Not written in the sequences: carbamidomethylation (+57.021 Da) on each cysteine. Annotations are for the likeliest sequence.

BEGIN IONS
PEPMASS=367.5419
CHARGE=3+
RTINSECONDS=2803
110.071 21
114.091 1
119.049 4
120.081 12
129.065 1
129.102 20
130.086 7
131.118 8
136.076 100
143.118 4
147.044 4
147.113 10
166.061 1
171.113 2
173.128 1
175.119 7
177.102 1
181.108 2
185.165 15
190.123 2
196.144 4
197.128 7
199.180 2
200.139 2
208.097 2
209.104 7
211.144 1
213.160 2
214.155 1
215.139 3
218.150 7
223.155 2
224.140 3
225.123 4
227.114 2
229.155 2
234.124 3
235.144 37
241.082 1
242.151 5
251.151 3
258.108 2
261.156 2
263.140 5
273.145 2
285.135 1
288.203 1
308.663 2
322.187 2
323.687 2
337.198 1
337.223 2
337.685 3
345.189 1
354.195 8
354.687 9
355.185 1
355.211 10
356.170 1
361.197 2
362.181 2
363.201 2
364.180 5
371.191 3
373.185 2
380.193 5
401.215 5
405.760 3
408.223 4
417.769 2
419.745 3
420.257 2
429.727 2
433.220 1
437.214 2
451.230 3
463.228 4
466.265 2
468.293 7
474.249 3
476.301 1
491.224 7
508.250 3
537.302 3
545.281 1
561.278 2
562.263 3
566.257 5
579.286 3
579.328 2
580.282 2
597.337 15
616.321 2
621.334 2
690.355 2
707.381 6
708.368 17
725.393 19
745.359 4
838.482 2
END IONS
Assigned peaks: 136.076 (Imm-Y) | 235.144 (a2+) | 110.071 (Imm-H) | 129.102 (y1-H2O+) | 725.393 (y6+) | 708.368 (y6-NH3+) | 597.337 (y5+) | 185.165 (internal-VI-CO) | 147.113 (y1+) | 355.211 (y3+) | 354.687 (y6-NH3++) | 354.195 (y6-H2O++) | 209.104 (internal-HA) | 130.086 (y1-NH3+) | 468.293 (y4+) | 218.150 (y2+) | 707.381 (y6-H2O+) | 380.193 (internal-ELH) | 242.151 (internal-IQ) | 263.140 (b2+) | 451.230 (internal-ELHA) | 508.250 (internal-QELH) | 371.191 (internal-IQE) | 419.745 (y7++) | 251.151 (internal-LH) | 838.482 (y7+) | 322.187 (internal-LHA) | 579.328 (y5-H2O+) | 362.181 (internal-ELH-H2O) | 213.160 (internal-VI) | 181.108 (internal-HA-CO) | 258.108 (internal-QE) | 363.201 (y6++) | 200.139 (y2-H2O+) | 223.155 (internal-LH-CO) | 214.155 (internal-IQ-CO) | 337.198 (y3-H2O+)
Candidates:
1. YVIQELHAK: 99%
PTMs: none | Formula: C51H81N13O14 | Monoisotopic mass: 1099.6026 Da | Intensity explained: 68% | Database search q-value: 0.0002 | Cleavage: one end was not made by the enzyme

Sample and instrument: Digestion enzyme: trypsin. Fragmentation was carried out by HCD, with Orbitrap Exploris 480 as the instrument.